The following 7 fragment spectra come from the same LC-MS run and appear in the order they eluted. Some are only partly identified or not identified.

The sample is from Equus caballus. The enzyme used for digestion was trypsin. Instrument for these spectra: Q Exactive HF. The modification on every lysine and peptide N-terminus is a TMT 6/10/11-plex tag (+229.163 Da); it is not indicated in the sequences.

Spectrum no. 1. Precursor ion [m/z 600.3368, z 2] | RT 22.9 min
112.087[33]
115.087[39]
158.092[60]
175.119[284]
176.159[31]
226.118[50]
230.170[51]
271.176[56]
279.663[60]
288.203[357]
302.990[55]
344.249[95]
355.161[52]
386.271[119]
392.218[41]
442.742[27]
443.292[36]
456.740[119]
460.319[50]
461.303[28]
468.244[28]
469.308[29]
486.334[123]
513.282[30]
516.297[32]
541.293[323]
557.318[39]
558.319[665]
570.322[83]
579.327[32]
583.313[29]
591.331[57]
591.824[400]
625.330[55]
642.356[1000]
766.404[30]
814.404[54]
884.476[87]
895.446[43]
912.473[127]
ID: RGDPQELR
ID confidence: near certain, 99%
Modifications: only the fixed ones | Formula: C47[13C]4H87N16[15N]O16 | Taxon: Equus caballus | Stretches of unproven order: P4-Q5
Matched peaks: y1 +R = 175.119, y2 +L = 288.203, y5 +PQE = 642.356, y7 +GD = 814.404, b1 +R = 386.271, b2 +G = 443.292, b3 +D = 558.319, b5 2+ +PQ = 392.218, b6 +E = 912.473, b6 2+ = 456.740, b7 2+ +L = 513.282, y1-NH3 = 158.092, y2-NH3 = 271.176, y5-NH3 = 625.330, b3-NH3 = 541.293, b5-NH3 = 766.404, b6-NH3 = 895.446, a6 = 884.476, prec-H2O 2+ = 591.331, prec-NH3 2+ = 591.824, internal-PQ = 226.118, internal-PQE = 355.161, internal-PQEL = 468.244, imm R-NH3 = 112.087, whole tag = 230.170

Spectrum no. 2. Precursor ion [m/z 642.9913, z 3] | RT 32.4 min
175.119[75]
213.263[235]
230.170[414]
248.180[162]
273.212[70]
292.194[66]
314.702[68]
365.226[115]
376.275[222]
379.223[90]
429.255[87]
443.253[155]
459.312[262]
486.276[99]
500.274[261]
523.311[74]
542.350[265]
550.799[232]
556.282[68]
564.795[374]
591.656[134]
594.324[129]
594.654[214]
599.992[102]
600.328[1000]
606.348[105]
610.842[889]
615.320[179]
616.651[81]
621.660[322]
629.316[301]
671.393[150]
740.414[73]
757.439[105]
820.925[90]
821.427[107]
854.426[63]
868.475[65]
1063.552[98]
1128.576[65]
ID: RLEEQNEEM(+15.99)M(+15.99)K
ID confidence: near certain, 99%
Modifications: oxidation on M9 and oxidation on M10 | Formula: C73[13C]8H137N19[15N]2O28S2 | Taxon: Equus caballus | Stretches of unproven order: R1-E3
Matched peaks: y1 +K = 376.275, y2 +M(+15.99) = 523.311, b3 2+ +RLE = 314.702, b4 +E = 757.439, b4 2+ = 379.223, b5 2+ +Q = 443.253, b6 2+ +N = 500.274, b7 +E = 1128.576, b7 2+ = 564.795, b8 2+ +E = 629.316, y2-CH4SO = 459.312, y3-CH4SO = 606.348, b4-NH3 = 740.414, b5-NH3 = 868.475, b7-NH3 2+ = 556.282, prec-CH4SO 3+ = 621.660, whole tag = 230.170

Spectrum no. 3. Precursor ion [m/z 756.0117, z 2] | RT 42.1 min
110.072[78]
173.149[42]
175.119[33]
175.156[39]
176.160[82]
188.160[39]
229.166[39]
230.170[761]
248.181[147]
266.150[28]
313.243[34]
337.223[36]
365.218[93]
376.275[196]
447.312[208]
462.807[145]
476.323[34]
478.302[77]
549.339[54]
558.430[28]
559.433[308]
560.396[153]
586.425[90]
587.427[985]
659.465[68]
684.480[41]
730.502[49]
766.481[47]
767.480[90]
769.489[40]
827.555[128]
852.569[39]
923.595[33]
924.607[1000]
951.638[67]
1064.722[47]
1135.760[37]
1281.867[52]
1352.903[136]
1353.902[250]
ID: KPPAVIAK
ID confidence: near certain, 99%
Modifications: only the fixed ones | Formula: C63[13C]12H130N13[15N]3O15 | Taxon: Equus caballus | Stretches of unproven order: none
Matched peaks: y1 +K = 376.275, y2 +A = 447.312, y3 +I = 560.396, y4 +V = 659.465, y5 +A = 730.502, y6 +P = 827.555, y7 +P = 924.607, y7 2+ = 462.807, b1 +K = 587.427, b2 +P = 684.480, b4 +PA = 852.569, b5 +V = 951.638, b5 2+ = 476.323, b6 +I = 1064.722, b7 +A = 1135.760, a1 = 559.433, internal-PPA = 266.150, internal-PPAV = 365.218, internal-PPAVI = 478.302, internal-PPAVIA = 549.339, whole tag = 230.170

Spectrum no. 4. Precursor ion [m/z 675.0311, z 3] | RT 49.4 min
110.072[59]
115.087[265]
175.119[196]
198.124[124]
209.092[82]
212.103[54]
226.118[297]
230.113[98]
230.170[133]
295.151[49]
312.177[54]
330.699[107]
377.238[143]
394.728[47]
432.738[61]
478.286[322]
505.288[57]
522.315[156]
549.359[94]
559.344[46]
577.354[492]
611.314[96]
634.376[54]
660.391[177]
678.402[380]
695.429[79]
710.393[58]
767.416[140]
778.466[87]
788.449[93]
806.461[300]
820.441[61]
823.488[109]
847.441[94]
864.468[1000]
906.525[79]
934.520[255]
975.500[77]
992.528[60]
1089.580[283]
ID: FTVTQQPQPGSTPLHR
ID confidence: near certain, 99%
Modifications: only the fixed ones | Formula: C87[13C]4H144N25[15N]O26 | Taxon: Equus caballus | Stretches of unproven order: S11-T12, P13-L14
Matched peaks: y1 +R = 175.119, y2 +H = 312.177, y4 +PL = 522.315, y6 +ST = 710.393, y7 +G = 767.416, y8 +P = 864.468, y8 2+ = 432.738, y9 +Q = 992.528, y10 +P = 1089.580, b1 +F = 377.238, b2 +T = 478.286, b3 +V = 577.354, b4 +T = 678.402, b5 +Q = 806.461, b6 +Q = 934.520, y2-NH3 = 295.151, y4-NH3 = 505.288, y8-NH3 = 847.441, y9-NH3 = 975.500, b3-H2O = 559.344, b4-H2O = 660.391, b5-H2O = 788.449, a3 = 549.359, a5 = 778.466, a6 = 906.525, internal-QP-CO = 198.124, internal-TQ-H2O = 212.103, internal-QP = 226.118, internal-TQ = 230.113, imm H = 110.072, whole tag = 230.170

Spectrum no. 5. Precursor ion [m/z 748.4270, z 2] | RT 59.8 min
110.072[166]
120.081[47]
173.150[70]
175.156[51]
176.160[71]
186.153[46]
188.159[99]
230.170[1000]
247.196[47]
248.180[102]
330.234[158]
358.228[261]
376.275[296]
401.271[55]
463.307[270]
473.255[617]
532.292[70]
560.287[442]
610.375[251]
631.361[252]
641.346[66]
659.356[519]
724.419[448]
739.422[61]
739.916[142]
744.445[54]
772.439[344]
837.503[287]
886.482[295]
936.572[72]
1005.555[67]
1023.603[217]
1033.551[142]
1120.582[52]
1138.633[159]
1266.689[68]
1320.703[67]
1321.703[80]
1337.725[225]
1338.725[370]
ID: QDSVINFSK
ID confidence: near certain, 99%
Modifications: only the fixed ones | Formula: C61[13C]8H112N14[15N]2O20 | Taxon: Equus caballus | Stretches of unproven order: none
Matched peaks: y1 +K = 376.275, y2 +S = 463.307, y3 +F = 610.375, y4 +N = 724.419, y5 +I = 837.503, y6 +V = 936.572, y7 +S = 1023.603, y8 +D = 1138.633, b1 +Q = 358.228, b2 +D = 473.255, b3 +S = 560.287, b4 +V = 659.356, b5 +I = 772.439, b6 +N = 886.482, b7 +F = 1033.551, b8 +S = 1120.582, b4-H2O = 641.346, a1 = 330.234, a3 = 532.292, a4 = 631.361, a5 = 744.445, a7 = 1005.555, prec-H2O 2+ = 739.422, prec-NH3 2+ = 739.916, imm F = 120.081, whole tag = 230.170

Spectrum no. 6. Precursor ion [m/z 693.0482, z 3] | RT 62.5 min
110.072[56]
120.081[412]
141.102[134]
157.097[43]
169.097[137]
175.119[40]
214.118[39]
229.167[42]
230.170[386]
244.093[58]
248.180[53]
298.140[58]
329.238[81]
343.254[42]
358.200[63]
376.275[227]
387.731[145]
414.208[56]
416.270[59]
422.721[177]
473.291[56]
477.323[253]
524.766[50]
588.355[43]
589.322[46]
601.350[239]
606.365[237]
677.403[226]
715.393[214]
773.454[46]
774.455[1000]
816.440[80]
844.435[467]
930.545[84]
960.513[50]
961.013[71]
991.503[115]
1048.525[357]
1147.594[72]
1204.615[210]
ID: VSGQNEFGVGVPAETK
ID confidence: near certain, 99%
Modifications: only the fixed ones | Formula: C86[13C]8H151N21[15N]2O29 | Taxon: Equus caballus | Stretches of unproven order: none
Matched peaks: y1 +K = 376.275, y2 +T = 477.323, y3 +E = 606.365, y4 +A = 677.403, y5 +P = 774.455, y5 2+ = 387.731, y7 +GV = 930.545, b1 +V = 329.238, b2 +S = 416.270, b3 +G = 473.291, b4 +Q = 601.350, b5 +N = 715.393, b6 +E = 844.435, b7 +F = 991.503, b8 +G = 1048.525, b9 +V = 1147.594, b10 +G = 1204.615, y3-H2O = 588.355, a6 = 816.440, internal-PA-CO = 141.102, internal-GV = 157.097, internal-PA = 169.097, internal-GVG = 214.118, internal-NE = 244.093, internal-PAE = 298.140, imm F = 120.081, whole tag = 230.170

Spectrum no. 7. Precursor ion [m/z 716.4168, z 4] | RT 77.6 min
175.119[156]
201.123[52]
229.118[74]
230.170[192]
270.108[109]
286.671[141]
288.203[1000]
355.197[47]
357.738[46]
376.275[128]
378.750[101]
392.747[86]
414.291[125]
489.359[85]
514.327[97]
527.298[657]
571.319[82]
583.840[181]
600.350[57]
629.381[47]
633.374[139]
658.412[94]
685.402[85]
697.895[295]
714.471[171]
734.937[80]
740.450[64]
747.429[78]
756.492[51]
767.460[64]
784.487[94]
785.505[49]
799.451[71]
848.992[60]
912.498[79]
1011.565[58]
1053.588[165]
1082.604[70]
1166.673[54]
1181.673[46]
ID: ARDIVPGDIVEVAVGDKVPADIR
ID confidence: likely, 70%
Other possibilities: ARDIVPGDIVEVAVGDKVPADLR [long shot, 30%]
I/L variants: identical fragment masses.
Matched peaks, taking the likeliest candidate: y1 +R = 175.119, y2 +I = 288.203, y5 +PAD = 571.319, y7 2+ +KV = 514.327, y9 2+ +GD = 600.350, y11 2+ +AV = 685.402, y12 2+ +V = 734.937, y13 2+ +E = 799.451, y14 2+ +V = 848.992, b3 2+ +ARD = 286.671, b5 +IV = 784.487, b5 2+ = 392.747, b8 +PGD = 1053.588, b8 2+ = 527.298, b9 +I = 1166.673, b9 2+ = 583.840, b10 2+ +V = 633.374, b11 2+ +E = 697.895, b12 2+ +V = 747.429, y9-H2O = 1181.673, b5-NH3 = 767.460, a5 = 756.492, internal-DI-CO = 201.123, internal-DI = 229.118, internal-PGD = 270.108, internal-VGDK = 629.381, whole tag = 230.170